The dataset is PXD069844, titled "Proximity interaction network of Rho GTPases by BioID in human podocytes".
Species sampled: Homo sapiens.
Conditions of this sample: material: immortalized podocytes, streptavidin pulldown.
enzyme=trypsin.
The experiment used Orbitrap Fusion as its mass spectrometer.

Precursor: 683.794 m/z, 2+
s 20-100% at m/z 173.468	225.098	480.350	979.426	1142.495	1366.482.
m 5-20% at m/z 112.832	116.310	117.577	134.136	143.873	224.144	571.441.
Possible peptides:
1) SHYNINC(+58.01)NSTR: 0.60
2) another sequence or form: 0.40
Annotation: 225.098 = b2, 979.426 = y8, 1142.495 = y9